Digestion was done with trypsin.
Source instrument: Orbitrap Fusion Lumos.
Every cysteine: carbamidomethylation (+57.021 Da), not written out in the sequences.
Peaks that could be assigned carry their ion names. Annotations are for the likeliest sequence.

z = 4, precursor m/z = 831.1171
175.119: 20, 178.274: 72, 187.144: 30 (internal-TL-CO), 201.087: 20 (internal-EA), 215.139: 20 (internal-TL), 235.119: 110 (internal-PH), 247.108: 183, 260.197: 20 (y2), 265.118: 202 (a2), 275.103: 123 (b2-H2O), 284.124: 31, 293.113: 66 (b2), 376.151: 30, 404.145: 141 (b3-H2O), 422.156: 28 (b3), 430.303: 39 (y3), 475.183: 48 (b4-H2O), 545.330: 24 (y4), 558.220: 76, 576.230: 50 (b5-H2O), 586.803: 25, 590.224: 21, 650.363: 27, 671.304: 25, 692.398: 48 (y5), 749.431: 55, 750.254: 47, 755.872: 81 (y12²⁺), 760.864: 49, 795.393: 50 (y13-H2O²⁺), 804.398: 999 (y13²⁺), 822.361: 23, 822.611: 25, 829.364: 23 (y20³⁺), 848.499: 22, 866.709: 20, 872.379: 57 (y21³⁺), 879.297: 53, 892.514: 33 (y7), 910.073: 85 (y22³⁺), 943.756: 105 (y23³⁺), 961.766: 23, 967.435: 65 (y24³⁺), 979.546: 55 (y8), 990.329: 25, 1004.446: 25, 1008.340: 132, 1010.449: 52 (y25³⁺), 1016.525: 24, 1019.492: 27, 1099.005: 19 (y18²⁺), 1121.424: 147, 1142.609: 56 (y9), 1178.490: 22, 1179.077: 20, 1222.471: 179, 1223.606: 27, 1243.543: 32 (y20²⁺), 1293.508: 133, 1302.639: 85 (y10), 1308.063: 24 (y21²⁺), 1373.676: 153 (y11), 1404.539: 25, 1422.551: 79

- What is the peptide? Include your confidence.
  EYEATLEECCAKDDPHACYSTVFDK[Acetyl]LK
Estimated probability: 90%
Other contenders: -

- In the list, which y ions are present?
  y2, y3, y4, y5, y7, y8, y9, y10, y11, y12, y13, y18, y20, y21, y22, y23, y24 and y25.

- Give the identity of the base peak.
  You are looking at y13²⁺ at m/z 804.398, which corresponds to the last 13 residues (PHACYSTVFDKLK), charge 2+.

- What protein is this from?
  Albumin (ALB, P02769, Bos taurus), residues 375 to 401.